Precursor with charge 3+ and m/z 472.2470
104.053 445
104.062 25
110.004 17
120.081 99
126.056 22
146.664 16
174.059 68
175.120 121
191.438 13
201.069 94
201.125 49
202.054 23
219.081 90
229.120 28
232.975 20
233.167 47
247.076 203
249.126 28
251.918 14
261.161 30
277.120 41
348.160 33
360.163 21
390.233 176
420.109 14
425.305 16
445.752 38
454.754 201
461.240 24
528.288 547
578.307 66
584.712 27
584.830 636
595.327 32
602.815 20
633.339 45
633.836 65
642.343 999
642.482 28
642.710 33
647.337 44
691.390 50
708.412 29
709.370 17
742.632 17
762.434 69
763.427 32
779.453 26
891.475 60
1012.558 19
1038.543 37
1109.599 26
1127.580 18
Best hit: MDLFEALYTRR, near certain
Modifications: none | Calculated monoisotopic mass: 1413.7075 Da | Explained intensity: 87% | Backbone bonds with an ion: 8 of 10 | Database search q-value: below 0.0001 | Measured neutral mass: 1413.719 Da
Peak identities:
  642.343 y10++
  584.830 y9++
  528.288 y8++
  104.053 M immonium
  247.076 b2
  454.754 y7++
  390.233 y6++
  175.120 y1
  120.081 F immonium
  219.081 a2
  762.434 y6-NH3
  578.307 y4-NH3
  633.836 y10-NH3++
  891.475 y7-NH3
  691.390 y5-NH3
  201.125 DL-CO internal
  233.167 LF-CO internal
  633.339 y10-H2O++
  277.120 FE internal
  445.752 y7-H2O++
  1038.543 y8-NH3
  348.160 FEA internal
  595.327 y4
  261.161 LF internal
  708.412 y5
  249.126 FE-CO internal
  229.120 DL internal
  779.453 y6
  461.240 LFEA internal
  360.163 b3

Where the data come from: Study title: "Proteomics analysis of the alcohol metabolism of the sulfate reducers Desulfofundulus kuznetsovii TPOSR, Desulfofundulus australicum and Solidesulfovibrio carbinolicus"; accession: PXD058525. Sample conditions: material: cells; genotype: wild type; treatment: electron donor: methanol; dose: 20 mM; medium: sulfate basal medium with cobalt and vitamin B12; time: mid-exponential phase. Enzymatic digestion was performed using trypsin. The mass spectrometer used was Orbitrap Exploris 480, with HCD as the fragmentation method.